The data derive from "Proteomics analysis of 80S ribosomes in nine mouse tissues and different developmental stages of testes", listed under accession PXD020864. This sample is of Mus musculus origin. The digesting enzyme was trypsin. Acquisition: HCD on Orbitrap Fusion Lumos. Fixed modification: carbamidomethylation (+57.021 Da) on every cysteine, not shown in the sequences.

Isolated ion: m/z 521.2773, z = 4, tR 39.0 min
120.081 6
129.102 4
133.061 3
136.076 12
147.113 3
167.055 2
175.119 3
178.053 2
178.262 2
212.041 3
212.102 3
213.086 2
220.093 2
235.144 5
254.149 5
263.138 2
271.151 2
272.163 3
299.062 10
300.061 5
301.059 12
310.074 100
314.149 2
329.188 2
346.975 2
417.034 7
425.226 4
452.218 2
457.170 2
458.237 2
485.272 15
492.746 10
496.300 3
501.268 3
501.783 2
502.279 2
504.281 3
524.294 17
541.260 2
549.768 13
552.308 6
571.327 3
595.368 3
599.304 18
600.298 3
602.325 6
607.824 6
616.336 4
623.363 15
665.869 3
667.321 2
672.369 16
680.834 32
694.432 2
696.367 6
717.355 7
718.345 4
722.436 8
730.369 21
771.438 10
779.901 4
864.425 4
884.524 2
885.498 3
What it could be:
1) RNPGVVVYVNPRPCAMPR - 0.99
Modified residues: only the fixed ones; Precursor mass error: +1.2 ppm; Intensity explained: 37%; Bonds covered: 9 of 17; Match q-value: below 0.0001; Protein: Large ribosomal subunit protein mL43 (Mrpl43, Q99N89); Measured neutral mass: 2081.080 Da; Order taken from the database: R1-N2, P3-G4, P11-P17
Peak labels: 136.076 is imm. Y; 175.119 is y1; 254.149 is int PGV; 271.151 is b2; 425.226 is b4; 492.746 is y8^2; 496.300 is a5; 524.294 is b5; 541.260 is y9-17^2; 549.768 is y9^2; 595.368 is a6; 599.304 is y10^2; 623.363 is b6; 680.834 is y11^2; 694.432 is a7; 722.436 is b7; 730.369 is y12^2; 779.901 is y13^2; 885.498 is b8
Probable second peptide in the scan: GTIVTIEGPR, charge 2, m/z 521.80; its peaks: 272.163 is b3; 458.237 is y4; 672.369 is y6; 771.438 is y7; 884.524 is y8